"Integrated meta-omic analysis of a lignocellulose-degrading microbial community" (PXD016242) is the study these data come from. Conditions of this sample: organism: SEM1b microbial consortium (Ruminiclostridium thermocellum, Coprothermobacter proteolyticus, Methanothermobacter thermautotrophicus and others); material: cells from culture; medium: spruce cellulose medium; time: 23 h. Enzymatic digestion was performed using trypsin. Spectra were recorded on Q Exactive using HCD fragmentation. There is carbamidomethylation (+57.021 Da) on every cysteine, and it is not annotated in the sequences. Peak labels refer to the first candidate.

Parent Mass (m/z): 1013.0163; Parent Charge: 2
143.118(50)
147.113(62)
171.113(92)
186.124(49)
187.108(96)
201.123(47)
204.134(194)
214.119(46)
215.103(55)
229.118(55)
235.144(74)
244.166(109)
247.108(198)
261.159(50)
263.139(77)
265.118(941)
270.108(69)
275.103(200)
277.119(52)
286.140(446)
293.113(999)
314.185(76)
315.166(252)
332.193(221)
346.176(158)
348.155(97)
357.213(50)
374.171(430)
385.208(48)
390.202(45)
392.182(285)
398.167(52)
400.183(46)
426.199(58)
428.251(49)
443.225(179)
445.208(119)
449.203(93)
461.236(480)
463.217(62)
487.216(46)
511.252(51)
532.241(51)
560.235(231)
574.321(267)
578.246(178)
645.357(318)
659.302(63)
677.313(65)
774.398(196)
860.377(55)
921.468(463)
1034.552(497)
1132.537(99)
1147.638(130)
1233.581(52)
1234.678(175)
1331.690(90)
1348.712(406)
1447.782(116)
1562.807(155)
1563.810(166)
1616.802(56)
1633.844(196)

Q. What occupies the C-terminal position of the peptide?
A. Lysine, symbol K.

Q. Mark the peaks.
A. b2 = 293.113 | a2 = 265.118 | y9 = 1034.552 | y4 = 461.236 | y8 = 921.468 | internal-VAD = 286.140 | b3-H2O = 374.171 | y12 = 1348.712 | y6 = 645.357 | b3 = 392.182 | y5 = 574.321 | y3-NH3 = 315.166 | b5-H2O = 560.235 | y3 = 332.193 | b2-H2O = 275.103 | y7 = 774.398 | y15 = 1633.844 | y2 = 204.134 | y4-H2O = 443.225 | b5 = 578.246 | y11 = 1234.678 | y14 isotope = 1563.810 | y14 = 1562.807 | y10 = 1147.638 | b4-H2O = 445.208 | y13 = 1447.782 | internal-FEA = 348.155 | y2-NH3 = 187.108 | internal-YVAD = 449.203 | internal-VA = 171.113 | y12-NH3 = 1331.690 | internal-YV = 263.139 | y3-H2O = 314.185 | internal-YV-CO = 235.144 | b6 = 677.313 | b6-H2O = 659.302 | y1 = 147.113 | b4 = 463.217 | b8-H2O = 860.377 | internal-DV = 215.103 | internal-FE = 277.119 | internal-VA-CO = 143.118 | internal-IF = 261.159 | internal-NSII = 428.251 | y2-H2O = 186.124 | internal-VADV = 385.208 | internal-SI = 201.123 | internal-VN = 214.119 | internal-ADVN = 400.183 | internal-IFE = 390.202

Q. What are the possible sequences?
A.
1. EYVADVNSIIFEAIEQGK 99%

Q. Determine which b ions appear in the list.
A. b2, b3, b4, b5 and b6.

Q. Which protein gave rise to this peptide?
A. Adenylosuccinate synthetase (purA, A3DK09, Acetivibrio thermocellus), residues 198 to 215.

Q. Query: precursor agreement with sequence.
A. From the calculated m/z, 1013.0124, an error of +3.9 ppm follows.

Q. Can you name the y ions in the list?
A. y1, y2, y3, y4, y5, y6, y7, y8, y9, y10, y11, y12, y13, y14 and y15.